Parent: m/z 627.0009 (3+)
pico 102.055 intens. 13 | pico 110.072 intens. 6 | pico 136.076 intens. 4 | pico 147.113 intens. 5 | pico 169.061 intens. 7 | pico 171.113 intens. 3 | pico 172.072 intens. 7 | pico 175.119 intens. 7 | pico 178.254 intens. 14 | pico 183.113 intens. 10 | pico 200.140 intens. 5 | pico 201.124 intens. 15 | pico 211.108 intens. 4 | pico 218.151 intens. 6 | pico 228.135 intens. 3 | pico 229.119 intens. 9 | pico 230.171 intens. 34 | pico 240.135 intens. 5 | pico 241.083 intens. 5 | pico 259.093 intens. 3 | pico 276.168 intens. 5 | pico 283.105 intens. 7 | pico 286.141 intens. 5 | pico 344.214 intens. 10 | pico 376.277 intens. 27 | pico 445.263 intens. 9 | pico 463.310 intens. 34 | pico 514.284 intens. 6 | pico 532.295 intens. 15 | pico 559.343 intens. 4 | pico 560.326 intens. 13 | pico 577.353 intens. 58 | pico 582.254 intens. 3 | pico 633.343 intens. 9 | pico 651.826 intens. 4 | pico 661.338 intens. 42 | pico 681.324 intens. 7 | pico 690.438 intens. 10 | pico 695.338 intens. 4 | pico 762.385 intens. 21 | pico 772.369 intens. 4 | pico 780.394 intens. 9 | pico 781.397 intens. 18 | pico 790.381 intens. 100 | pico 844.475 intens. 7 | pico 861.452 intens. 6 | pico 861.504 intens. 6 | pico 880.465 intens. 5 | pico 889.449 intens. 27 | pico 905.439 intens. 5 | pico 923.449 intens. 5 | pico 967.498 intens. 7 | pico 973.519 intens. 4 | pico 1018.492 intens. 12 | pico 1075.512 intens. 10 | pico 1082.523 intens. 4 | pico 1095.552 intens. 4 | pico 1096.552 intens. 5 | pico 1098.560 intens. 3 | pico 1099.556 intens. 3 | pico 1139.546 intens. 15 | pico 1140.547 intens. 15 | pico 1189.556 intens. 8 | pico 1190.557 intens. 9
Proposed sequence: (tmt)-NTSEEVEGNLNSK(tmt) (0.99)
Mods: a TMT 6/10/11-plex tag on the N-terminus and a TMT 6/10/11-plex tag on K13; Chemical formula: C72[13C]8H133N19[15N]2O30; Calculated mass: 1877.9736 Da; Explained intensity: 74%; Bonds covered: 12 of 12; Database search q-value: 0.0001
Assignments:
  102.055 E immonium
  172.072 int. GN
  200.140 int. NL-CO
  201.124 int. EV-CO
  211.108 int. EV-H2O
  228.135 int. NL
  229.119 int. EV
  230.171 whole tag
  241.083 int. EE-H2O
  259.093 int. EE
  286.141 int. VEG
  344.214 b1
  376.277 y1
  445.263 b2
  463.310 y2
  514.284 b3-H2O
  532.295 b3
  559.343 y3-H2O
  560.326 y3-NH3
  577.353 y3
  633.343 a4
  661.338 b4
  690.438 y4
  762.385 a5
  772.369 b5-H2O
  790.381 b5
  844.475 y6-NH3
  861.452 a6
  861.504 y6
  889.449 b6
  973.519 y7-NH3
  1018.492 b7
  1075.512 b8
  1189.556 b9
  1190.557 b9 iso1

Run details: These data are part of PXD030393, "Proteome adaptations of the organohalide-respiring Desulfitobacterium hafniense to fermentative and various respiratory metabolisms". The sample derives from Desulfitobacterium hafniense DCB-2. The sample: strain: DCB-2; material: cells; extract: OFF-Gel peptide fraction; fraction: 01. Proteins were proteolysed with trypsin. Which instrument and fragmentation? Orbitrap Fusion Lumos and HCD.